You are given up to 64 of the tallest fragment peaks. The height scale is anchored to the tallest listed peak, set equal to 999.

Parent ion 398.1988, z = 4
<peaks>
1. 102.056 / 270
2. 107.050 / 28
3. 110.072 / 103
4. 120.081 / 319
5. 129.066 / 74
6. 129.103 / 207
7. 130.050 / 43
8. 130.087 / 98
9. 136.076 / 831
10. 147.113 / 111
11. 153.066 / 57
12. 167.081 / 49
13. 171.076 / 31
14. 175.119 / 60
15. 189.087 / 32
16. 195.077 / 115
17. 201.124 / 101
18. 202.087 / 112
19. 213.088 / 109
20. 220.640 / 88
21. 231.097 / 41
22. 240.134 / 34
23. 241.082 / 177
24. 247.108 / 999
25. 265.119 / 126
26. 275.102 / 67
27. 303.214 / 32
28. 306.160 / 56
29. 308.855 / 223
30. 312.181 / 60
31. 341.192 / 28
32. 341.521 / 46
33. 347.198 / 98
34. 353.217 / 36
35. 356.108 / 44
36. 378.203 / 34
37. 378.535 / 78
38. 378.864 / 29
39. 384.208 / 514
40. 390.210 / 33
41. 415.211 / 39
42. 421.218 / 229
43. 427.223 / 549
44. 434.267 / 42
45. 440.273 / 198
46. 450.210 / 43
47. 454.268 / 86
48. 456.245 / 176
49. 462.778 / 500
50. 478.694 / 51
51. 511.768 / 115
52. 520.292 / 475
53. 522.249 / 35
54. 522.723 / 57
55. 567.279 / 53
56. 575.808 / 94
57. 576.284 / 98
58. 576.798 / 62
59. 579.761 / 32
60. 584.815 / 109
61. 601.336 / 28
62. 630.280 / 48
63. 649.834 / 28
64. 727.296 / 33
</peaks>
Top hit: EYEEDGARSIHRK, probability 45%
Ions assigned:
mz,ion
102.06,a1
110.07,imm. H
129.07,int. GA
129.10,y1-H2O
130.09,y1-NH3
136.08,imm. Y
147.11,y1
201.12,int. SI
220.64,y3^2
265.12,a2
275.10,b2-H2O
303.21,y2
308.86,y8^3
347.20,y9^3
390.21,y10^3
434.27,y7^2
440.27,y3
454.27,y8-NH3^2
462.78,y8^2
520.29,y9^2
575.81,y10-H2O^2
584.82,y10^2

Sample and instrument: Species: Homo sapiens. The sample: material: colorectal tissue, microdissected cells (FFPE); clinical group: adenoma. Enzyme: trypsin. Fragmentation by HCD.